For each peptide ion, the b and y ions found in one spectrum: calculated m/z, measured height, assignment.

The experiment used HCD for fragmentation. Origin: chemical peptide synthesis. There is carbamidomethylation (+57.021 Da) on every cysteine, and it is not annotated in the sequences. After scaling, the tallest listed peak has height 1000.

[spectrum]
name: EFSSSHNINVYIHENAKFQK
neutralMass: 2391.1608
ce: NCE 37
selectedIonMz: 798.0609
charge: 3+
#Ion m/z,intensity,Annotation
1278.57,587,b11
1277.66,326,y10
1115.51,935,b10
1114.60,348,y9
1016.44,630,b9
1001.52,1000,y8
902.40,370,b8
864.46,739,y7
789.32,478,b7
735.41,630,y6
550.33,261,y4
501.26,457,y8(2+)
451.70,217,b8(2+)
422.24,674,y3
277.12,500,b2
275.17,326,y2
147.11,826,y1

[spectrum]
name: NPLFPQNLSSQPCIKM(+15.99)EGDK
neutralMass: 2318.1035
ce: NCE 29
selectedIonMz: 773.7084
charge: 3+
#Ion m/z,intensity,Annotation
1622.75,10,y14
1508.71,20,y13
1395.62,70,y12
1308.59,50,y11
1226.62,10,b11
1221.56,20,y10
1093.50,300,y9
1054.51,40,y18(2+)
1029.49,90,b18(2+)
997.97,330,y17(2+)
996.45,20,y8
924.43,1000,y16(2+)
875.91,50,y15(2+)
836.42,30,y7
811.88,90,y14(2+)
811.41,40,b7
754.86,30,y13(2+)
723.33,70,y6
698.32,60,y12(2+)
697.37,20,b6
654.80,20,y11(2+)
611.28,20,y10(2+)
595.24,50,y5
547.25,140,y9(2+)
472.26,210,b4
448.20,30,y4
325.19,660,b3
319.16,60,y3
212.10,320,b2
147.11,40,y1

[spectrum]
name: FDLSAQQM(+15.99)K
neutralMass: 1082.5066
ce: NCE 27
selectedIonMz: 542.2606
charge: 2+
#Ion m/z,intensity,Annotation
936.45,280,y8
821.42,580,y7
790.37,10,b7
708.33,1000,y6
662.31,20,b6
621.30,450,y5
550.27,170,y4
534.26,50,b5
468.73,20,y8(2+)
463.22,70,b4
422.21,90,y3
411.21,320,y7(2+)
376.19,160,b3
354.67,20,y6(2+)
294.15,100,y2
263.10,750,b2
147.11,60,y1

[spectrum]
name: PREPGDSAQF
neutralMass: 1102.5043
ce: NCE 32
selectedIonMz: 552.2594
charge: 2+
#Ion m/z,intensity,Annotation
938.43,370,b9
810.37,1000,b8
739.34,460,b7
721.32,380,y7
652.30,630,b6
537.28,50,b5
469.72,130,b9(2+)
452.21,40,y4
405.69,210,b8(2+)
383.20,170,b3
370.17,250,b7(2+)
326.66,190,b6(2+)
294.14,120,y2
254.16,100,b2
166.09,430,y1

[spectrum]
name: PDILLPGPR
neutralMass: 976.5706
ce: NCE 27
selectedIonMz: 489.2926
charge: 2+
#Ion m/z,intensity,Annotation
880.53,360,y8
765.50,400,y7
652.41,530,y6
552.34,150,b5
539.33,470,y5
439.26,300,b4
426.25,1000,y4
329.19,30,y3
326.17,470,b3
272.17,10,y2
213.09,550,b2
175.12,20,y1

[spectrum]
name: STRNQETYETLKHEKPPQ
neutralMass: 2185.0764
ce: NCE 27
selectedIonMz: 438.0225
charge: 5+
#Ion m/z,intensity,Annotation
863.47,39,y7
817.38,91,b7
735.88,247,y12(2+)
735.38,312,y6
716.33,65,b6
685.36,597,y11(2+)
603.83,1000,y10(2+)
598.32,169,y5
587.29,182,b5
539.31,961,y9(2+)
490.92,390,y12(3+)
488.78,195,y8(2+)
469.28,130,y4
459.23,338,b4
457.24,273,y11(3+)
432.24,299,y7(2+)
409.19,78,b7(2+)
402.89,39,y10(3+)
368.19,286,y6(2+)
359.87,143,y9(3+)
358.67,117,b6(2+)
345.19,143,b3
341.18,896,y3
294.15,130,b5(2+)
244.13,247,y2
230.12,104,b4(2+)
189.09,156,b2
173.10,26,b3(2+)
147.08,390,y1

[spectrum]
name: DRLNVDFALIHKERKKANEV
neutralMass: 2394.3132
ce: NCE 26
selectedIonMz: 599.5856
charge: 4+
#Ion m/z,intensity,Annotation
1044.55,80,b9
931.46,240,b8
899.50,240,y15(2+)
860.43,240,b7
841.99,480,y14(2+)
768.45,840,y13(2+)
760.09,280,b19(3+)
732.94,1000,y12(2+)
717.07,120,b18(3+)
713.36,760,b6
676.39,720,y11(2+)
647.85,40,b11(2+)
619.85,640,y10(2+)
598.33,280,b5
561.66,560,y14(3+)
551.32,120,y9(2+)
522.78,40,b9(2+)
512.64,160,y13(3+)
499.26,480,b4
488.96,240,y12(3+)
466.24,160,b8(2+)
451.27,120,y11(3+)
430.72,160,b7(2+)
413.57,40,y10(3+)
357.18,240,b6(2+)
272.14,80,b2
250.13,80,b4(2+)
118.09,80,y1

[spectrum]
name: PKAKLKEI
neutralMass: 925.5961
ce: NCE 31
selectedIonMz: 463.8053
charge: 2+
#Ion m/z,intensity,Annotation
829.55,720,y7
701.46,1000,y6
666.47,330,b6
630.42,120,y5
538.37,260,b5
502.32,210,y4
425.29,150,b4
415.28,230,y7(2+)
398.26,500,b7(2+)
389.24,510,y3
333.74,430,b6(2+)
297.19,170,b3
226.15,590,b2
132.10,130,y1

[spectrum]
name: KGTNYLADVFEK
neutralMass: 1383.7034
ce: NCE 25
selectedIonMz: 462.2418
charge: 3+
#Ion m/z,intensity,Annotation
863.43,50,b8
821.44,90,y7
748.40,20,b7
708.36,990,y6
677.36,170,b6
637.32,340,y5
564.28,1000,b5
522.29,180,y4
423.22,210,y3
411.22,20,y7(2+)
401.21,200,b4
339.18,50,b6(2+)
282.64,30,b5(2+)
276.16,110,y2
261.65,20,y4(2+)
147.11,110,y1

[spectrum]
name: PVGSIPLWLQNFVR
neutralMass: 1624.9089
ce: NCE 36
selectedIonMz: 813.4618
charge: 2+
#Ion m/z,intensity,Annotation
1528.86,20,y13
1429.80,150,y12
1372.77,30,y11
1285.74,40,y10
1172.66,1000,y9
1075.60,50,y8
962.52,120,y7
776.44,90,y6
663.36,50,y5
586.83,10,y9(2+)
535.30,30,y4
454.27,20,b5
421.26,20,y3
341.18,280,b4
274.19,10,y2
254.15,160,b3
197.13,180,b2
175.12,50,y1

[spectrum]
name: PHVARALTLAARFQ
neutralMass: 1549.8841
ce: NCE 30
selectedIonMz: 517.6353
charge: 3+
#Ion m/z,intensity,Annotation
846.49,20,b8
806.45,50,y7
745.45,20,b7
727.42,370,y13(2+)
705.40,80,y6
658.89,1000,y12(2+)
609.36,280,y11(2+)
592.32,160,y5
573.84,10,y10(2+)
521.28,80,y4
515.81,30,b10(2+)
480.29,40,b9(2+)
423.75,70,b8(2+)
373.23,70,b7(2+)
353.21,10,y6(2+)
334.19,20,b3
316.68,20,b6(2+)
294.14,20,y2
235.12,360,b2
147.08,130,y1

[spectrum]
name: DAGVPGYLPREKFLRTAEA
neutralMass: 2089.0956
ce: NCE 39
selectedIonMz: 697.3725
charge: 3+
#Ion m/z,intensity,Annotation
1064.57,30,y9
952.52,70,y17(2+)
936.51,20,b17(2+)
935.53,40,y8
874.48,1000,y15(2+)
825.95,240,y14(2+)
807.44,30,y7
797.44,50,y13(2+)
715.91,60,y12(2+)
660.37,30,y6
659.37,110,y11(2+)
547.28,20,y5
343.16,40,b4
244.09,660,b3
187.07,450,b2

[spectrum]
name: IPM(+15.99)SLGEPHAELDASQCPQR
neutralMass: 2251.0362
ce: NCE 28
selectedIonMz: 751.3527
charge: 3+
#Ion m/z,intensity,Annotation
1274.58,200,y11
1203.54,200,y10
1074.50,222,y9
1069.98,89,y19(2+)
1021.46,267,y18(2+)
961.42,333,y8
947.94,489,y17(2+)
904.42,156,y16(2+)
847.88,289,y15(2+)
846.39,333,y7
775.35,244,y6
754.85,1000,y13(2+)
744.36,200,b7
739.35,67,b14(2+)
706.32,67,y12(2+)
703.83,178,b13(2+)
688.32,111,y5
646.32,89,b12(2+)
589.78,311,b11(2+)
560.26,178,y4
558.30,67,b5
525.26,111,b10(2+)
489.74,178,b9(2+)
445.21,67,b4
400.23,156,y3
358.18,44,b3
211.14,111,b2
175.12,67,y1

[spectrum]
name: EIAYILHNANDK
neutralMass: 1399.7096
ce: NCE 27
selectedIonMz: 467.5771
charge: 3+
#Ion m/z,intensity,Annotation
924.49,100,y8
811.41,320,y7
698.32,470,y6
636.34,20,y11(2+)
579.80,1000,y10(2+)
561.26,290,y5
544.28,650,y9(2+)
462.75,930,y8(2+)
447.22,60,y4
406.21,530,y7(2+)
376.18,30,y3
349.66,480,y6(2+)
262.14,50,y2
243.13,50,b2
147.11,70,y1